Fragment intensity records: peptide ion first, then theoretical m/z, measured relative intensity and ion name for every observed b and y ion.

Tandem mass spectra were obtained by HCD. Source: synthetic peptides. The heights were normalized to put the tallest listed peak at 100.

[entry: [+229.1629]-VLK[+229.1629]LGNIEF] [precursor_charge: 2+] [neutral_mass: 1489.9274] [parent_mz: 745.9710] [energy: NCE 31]
* mass=166.0863 | h=1 | id=y1+
* mass=329.2386 | h=12 | id=b1+
* mass=442.3227 | h=5 | id=b2+
* mass=456.8360 | h=13 | id=b4++
* mass=485.3467 | h=7 | id=b5++
* mass=542.3682 | h=50 | id=b6++
* mass=598.9102 | h=44 | id=b7++
* mass=663.4315 | h=100 | id=b8++
* mass=799.5806 | h=6 | id=b3+
* mass=912.6647 | h=3 | id=b4+
* mass=969.6861 | h=3 | id=b5+
* mass=1049.6193 | h=9 | id=y7+
* mass=1083.7290 | h=6 | id=b6+
* mass=1162.7034 | h=17 | id=y8+
* mass=1196.8131 | h=2 | id=b7+
END

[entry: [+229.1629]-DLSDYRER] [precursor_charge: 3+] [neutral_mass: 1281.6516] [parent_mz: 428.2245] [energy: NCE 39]
* mass=175.1190 | h=14 | id=y1+
* mass=230.6350 | h=2 | id=y3++
* mass=304.1616 | h=9 | id=y2+
* mass=312.1666 | h=100 | id=y4++
* mass=345.1971 | h=15 | id=b1+
* mass=458.2812 | h=5 | id=b2+
* mass=469.7382 | h=4 | id=y7++
* mass=545.3132 | h=3 | id=b3+
* mass=660.3402 | h=12 | id=b4+
END

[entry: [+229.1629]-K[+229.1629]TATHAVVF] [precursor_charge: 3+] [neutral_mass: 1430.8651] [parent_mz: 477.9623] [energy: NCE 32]
* mass=166.0863 | h=7 | id=y1+
* mass=265.1547 | h=8 | id=y2+
* mass=380.2601 | h=4 | id=b3++
* mass=430.7839 | h=33 | id=b4++
* mass=499.3134 | h=100 | id=b5++
* mass=534.8319 | h=96 | id=b6++
* mass=584.3661 | h=24 | id=b7++
* mass=633.9003 | h=2 | id=b8++
* mass=860.5605 | h=3 | id=b4+
END

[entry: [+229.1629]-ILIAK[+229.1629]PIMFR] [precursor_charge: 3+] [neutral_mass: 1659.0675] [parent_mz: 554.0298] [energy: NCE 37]
* mass=175.1190 | h=59 | id=y1+
* mass=322.1874 | h=6 | id=y2+
* mass=343.2543 | h=73 | id=b1+
* mass=453.2278 | h=4 | id=y3+
* mass=456.3383 | h=28 | id=b2+
* mass=499.3623 | h=100 | id=b5++
* mass=510.8149 | h=6 | id=y6++
* mass=546.3335 | h=20 | id=y7++
* mass=547.8887 | h=5 | id=b6++
* mass=569.4224 | h=20 | id=b3+
* mass=602.8755 | h=23 | id=y8++
* mass=604.4308 | h=56 | id=b7++
* mass=640.4595 | h=10 | id=b4+
* mass=659.4175 | h=75 | id=y9++
* mass=663.3647 | h=39 | id=y5+
* mass=669.9510 | h=49 | id=b8++
* mass=743.4852 | h=22 | id=b9++
* mass=1020.6226 | h=5 | id=y6+
* mass=1091.6597 | h=15 | id=y7+
* mass=1204.7438 | h=5 | id=y8+
* mass=1317.8278 | h=7 | id=y9+
END

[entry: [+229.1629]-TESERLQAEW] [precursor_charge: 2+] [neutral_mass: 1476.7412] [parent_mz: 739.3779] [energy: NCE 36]
* mass=205.0972 | h=54 | id=y1+
* mass=331.2179 | h=46 | id=b1+
* mass=416.7217 | h=58 | id=b5++
* mass=460.2605 | h=67 | id=b2+
* mass=473.2638 | h=8 | id=b6++
* mass=537.2931 | h=42 | id=b7++
* mass=547.2925 | h=50 | id=b3+
* mass=572.8116 | h=29 | id=b8++
* mass=637.3329 | h=100 | id=b9++
* mass=676.3351 | h=71 | id=b4+
* mass=802.4206 | h=54 | id=y6+
* mass=832.4362 | h=25 | id=b5+
* mass=931.4632 | h=17 | id=y7+
* mass=945.5203 | h=21 | id=b6+
* mass=1018.4952 | h=71 | id=y8+
* mass=1073.5789 | h=12 | id=b7+
* mass=1147.5378 | h=46 | id=y9+
END

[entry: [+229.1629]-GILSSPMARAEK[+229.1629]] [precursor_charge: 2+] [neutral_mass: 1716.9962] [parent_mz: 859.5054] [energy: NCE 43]
* mass=287.1917 | h=100 | id=b1+
* mass=376.2757 | h=20 | id=y1+
* mass=400.2757 | h=57 | id=b2+
* mass=505.3183 | h=9 | id=y2+
* mass=513.3598 | h=32 | id=b3+
* mass=576.3555 | h=12 | id=y3+
* mass=600.3918 | h=22 | id=b4+
* mass=687.4238 | h=18 | id=b5+
* mass=732.4565 | h=2 | id=y4+
* mass=803.4937 | h=1 | id=y5+
* mass=915.5171 | h=6 | id=b7+
* mass=986.5542 | h=3 | id=b8+
* mass=1031.5869 | h=6 | id=y7+
* mass=1118.6189 | h=2 | id=y8+
* mass=1318.7350 | h=2 | id=y10+
* mass=1342.7350 | h=1 | id=b11+
END

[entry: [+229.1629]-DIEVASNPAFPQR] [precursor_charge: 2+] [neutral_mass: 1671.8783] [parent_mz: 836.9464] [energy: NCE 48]
* mass=175.1190 | h=29 | id=y1+
* mass=303.1775 | h=2 | id=y2+
* mass=345.1971 | h=100 | id=b1+
* mass=400.2303 | h=9 | id=y3+
* mass=458.2812 | h=26 | id=b2+
* mass=547.2987 | h=2 | id=y4+
* mass=587.3238 | h=77 | id=b3+
* mass=686.3922 | h=28 | id=b4+
* mass=715.3886 | h=3 | id=y6+
* mass=757.4293 | h=15 | id=b5+
* mass=844.4614 | h=6 | id=b6+
* mass=958.5043 | h=4 | id=b7+
END

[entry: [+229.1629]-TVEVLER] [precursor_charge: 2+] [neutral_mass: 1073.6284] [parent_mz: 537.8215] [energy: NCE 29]
* mass=175.1190 | h=100 | id=y1+
* mass=304.1616 | h=4 | id=y2+
* mass=331.2179 | h=16 | id=b1+
* mass=417.2456 | h=3 | id=y3+
* mass=430.2863 | h=11 | id=b2+
* mass=516.3140 | h=41 | id=y4+
* mass=559.3289 | h=49 | id=b3+
* mass=645.3566 | h=8 | id=y5+
* mass=658.3973 | h=52 | id=b4+
* mass=744.4250 | h=15 | id=y6+
* mass=771.4814 | h=46 | id=b5+
* mass=900.5240 | h=64 | id=b6+
END

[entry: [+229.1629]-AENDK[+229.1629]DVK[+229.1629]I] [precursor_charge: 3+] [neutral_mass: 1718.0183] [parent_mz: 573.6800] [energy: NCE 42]
* mass=132.1019 | h=3 | id=y1+
* mass=301.2073 | h=27 | id=b1+
* mass=430.2499 | h=26 | id=b2+
* mass=489.3598 | h=33 | id=y2+
* mass=508.7925 | h=9 | id=b5++
* mass=530.8602 | h=45 | id=y5++
* mass=544.2928 | h=11 | id=b3+
* mass=566.3060 | h=100 | id=b6++
* mass=588.4282 | h=57 | id=y3+
* mass=615.8401 | h=13 | id=b7++
* mass=645.3951 | h=11 | id=y7++
* mass=659.3198 | h=70 | id=b4+
* mass=703.4551 | h=14 | id=y4+
* mass=709.9164 | h=15 | id=y8++
* mass=1131.6046 | h=7 | id=b6+
END

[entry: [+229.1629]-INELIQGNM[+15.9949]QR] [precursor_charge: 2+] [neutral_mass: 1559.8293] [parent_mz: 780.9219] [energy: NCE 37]
* mass=175.1190 | h=50 | id=y1+
* mass=303.1775 | h=26 | id=y2+
* mass=343.2543 | h=61 | id=b1+
* mass=457.2972 | h=32 | id=b2+
* mass=586.3398 | h=91 | id=b3+
* mass=621.2773 | h=3 | id=y5+
* mass=699.4238 | h=100 | id=b4+
* mass=812.5079 | h=62 | id=b5+
* mass=862.4200 | h=3 | id=y7+
* mass=940.5665 | h=26 | id=b6+
* mass=975.5040 | h=2 | id=y8+
* mass=997.5880 | h=12 | id=b7+
* mass=1104.5466 | h=1 | id=y9+
* mass=1111.6309 | h=13 | id=b8+
* mass=1218.5896 | h=4 | id=y10+
* mass=1386.7249 | h=1 | id=b10+
END

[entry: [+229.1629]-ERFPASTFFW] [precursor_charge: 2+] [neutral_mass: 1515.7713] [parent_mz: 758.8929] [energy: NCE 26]
* mass=205.0972 | h=18 | id=y1+
* mass=352.1656 | h=33 | id=y2+
* mass=359.2128 | h=3 | id=b1+
* mass=415.7397 | h=2 | id=b5++
* mass=459.2558 | h=3 | id=b6++
* mass=509.7796 | h=10 | id=b7++
* mass=515.3139 | h=4 | id=b2+
* mass=583.3138 | h=55 | id=b8++
* mass=656.8480 | h=100 | id=b9++
* mass=662.3823 | h=5 | id=b3+
* mass=830.4722 | h=3 | id=b5+
* mass=855.4036 | h=6 | id=y7+
* mass=917.5042 | h=5 | id=b6+
* mass=1018.5519 | h=12 | id=b7+
* mass=1158.5731 | h=3 | id=y9+
* mass=1165.6204 | h=33 | id=b8+
* mass=1312.6887 | h=16 | id=b9+
END

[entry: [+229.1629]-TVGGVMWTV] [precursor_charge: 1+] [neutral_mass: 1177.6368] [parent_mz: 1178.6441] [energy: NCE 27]
* mass=331.2179 | h=17 | id=b1+
* mass=405.2133 | h=3 | id=y3+
* mass=430.2863 | h=37 | id=b2+
* mass=487.3078 | h=15 | id=b3+
* mass=536.2537 | h=1 | id=y4+
* mass=544.3292 | h=21 | id=b4+
* mass=643.3976 | h=87 | id=b5+
* mass=749.3651 | h=2 | id=y7+
* mass=774.4381 | h=100 | id=b6+
* mass=848.4335 | h=5 | id=y8+
* mass=960.5175 | h=73 | id=b7+
* mass=1061.5651 | h=46 | id=b8+
END

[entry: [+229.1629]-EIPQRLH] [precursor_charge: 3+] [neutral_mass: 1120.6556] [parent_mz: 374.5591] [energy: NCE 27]
* mass=156.0768 | h=45 | id=y1+
* mass=269.1608 | h=7 | id=y2+
* mass=325.6903 | h=28 | id=y5++
* mass=359.2128 | h=100 | id=b1+
* mass=425.2619 | h=17 | id=y3+
* mass=427.2583 | h=64 | id=b5++
* mass=472.2969 | h=67 | id=b2+
* mass=483.8003 | h=11 | id=b6++
* mass=553.3205 | h=28 | id=y4+
* mass=650.3733 | h=36 | id=y5+
END

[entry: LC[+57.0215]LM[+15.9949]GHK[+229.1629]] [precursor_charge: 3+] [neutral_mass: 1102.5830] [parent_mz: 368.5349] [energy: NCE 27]
* mass=257.1710 | h=19 | id=y2++
* mass=274.1220 | h=25 | id=b2+
* mass=285.6817 | h=23 | id=y3++
* mass=359.1994 | h=41 | id=y4++
* mass=376.2757 | h=39 | id=y1+
* mass=415.7414 | h=84 | id=y5++
* mass=495.7567 | h=100 | id=y6++
* mass=513.3347 | h=16 | id=y2+
* mass=570.3561 | h=38 | id=y3+
* mass=717.3915 | h=8 | id=y4+
END